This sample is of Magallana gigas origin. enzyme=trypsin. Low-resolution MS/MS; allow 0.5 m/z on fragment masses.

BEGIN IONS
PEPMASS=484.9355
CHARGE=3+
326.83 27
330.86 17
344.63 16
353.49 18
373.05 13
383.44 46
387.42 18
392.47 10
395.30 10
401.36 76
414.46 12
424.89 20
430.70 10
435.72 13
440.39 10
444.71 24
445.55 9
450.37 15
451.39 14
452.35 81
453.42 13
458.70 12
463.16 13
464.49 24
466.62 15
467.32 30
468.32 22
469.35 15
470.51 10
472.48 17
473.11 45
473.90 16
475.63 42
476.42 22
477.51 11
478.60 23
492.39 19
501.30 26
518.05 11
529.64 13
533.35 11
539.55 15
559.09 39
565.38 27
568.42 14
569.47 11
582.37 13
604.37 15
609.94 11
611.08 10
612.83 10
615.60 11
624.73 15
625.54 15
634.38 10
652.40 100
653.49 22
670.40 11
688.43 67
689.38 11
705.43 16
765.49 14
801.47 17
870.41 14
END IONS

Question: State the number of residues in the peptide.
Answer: Length: 13 residues.

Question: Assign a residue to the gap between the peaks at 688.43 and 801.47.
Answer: For a gap of 113.04, the match is leucine or isoleucine (L/I), with residue mass 113.08.

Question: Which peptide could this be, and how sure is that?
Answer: SEKETLISLGFTK (confident)

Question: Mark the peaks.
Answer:
m/z 326.83: y6 2+
m/z 383.44: y7 2+
m/z 395.30: y3
m/z 401.36: b7 2+
m/z 452.35: y4
m/z 453.42: y4 isotope
m/z 501.30: b9 2+
m/z 565.38: y5
m/z 652.40: y6
m/z 653.49: y6 isotope
m/z 688.43: b6
m/z 689.38: b6 isotope
m/z 765.49: y7
m/z 801.47: b7

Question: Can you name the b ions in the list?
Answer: b6, b7 and b9.